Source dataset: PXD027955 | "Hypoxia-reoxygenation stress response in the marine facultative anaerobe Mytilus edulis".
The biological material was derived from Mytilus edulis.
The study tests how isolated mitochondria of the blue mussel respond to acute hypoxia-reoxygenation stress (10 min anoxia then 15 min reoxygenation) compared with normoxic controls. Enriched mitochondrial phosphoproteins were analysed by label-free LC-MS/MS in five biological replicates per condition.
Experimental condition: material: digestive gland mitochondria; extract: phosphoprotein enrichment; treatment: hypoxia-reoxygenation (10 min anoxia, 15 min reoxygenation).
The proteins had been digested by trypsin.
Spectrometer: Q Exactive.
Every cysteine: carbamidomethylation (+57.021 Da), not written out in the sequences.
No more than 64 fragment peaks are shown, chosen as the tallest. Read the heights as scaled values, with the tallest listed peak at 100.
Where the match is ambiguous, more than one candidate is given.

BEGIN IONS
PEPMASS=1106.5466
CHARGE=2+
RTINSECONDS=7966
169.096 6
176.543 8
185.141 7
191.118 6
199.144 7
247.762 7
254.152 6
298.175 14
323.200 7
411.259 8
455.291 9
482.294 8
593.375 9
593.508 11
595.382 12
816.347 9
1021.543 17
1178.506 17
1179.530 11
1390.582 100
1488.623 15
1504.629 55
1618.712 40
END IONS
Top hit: APSLLLLNPDQSFNCFGYR
Confidence: strong
Could also be: APSILLLNPDQSFNCFGYR, very weak
Leucine and isoleucine cannot be told apart here.
Mods: only the fixed ones
Chemical formula: C100H150N26O29S
Calculated mass: 2211.0783 Da
Mass error: +0.2 ppm
Neutral mass: 2211.079 Da
Order not shown by the fragments: A1-P2, S3-L5, P9-D10, Q11-F13, N14-R19
What each peak is, taking the likeliest candidate: b2 169.096, int(PSL) 298.175, int(PSLL) 411.259, b5 482.294, b6 595.382, y6 816.347, y9 1178.506, y11 1390.582, y12 1504.629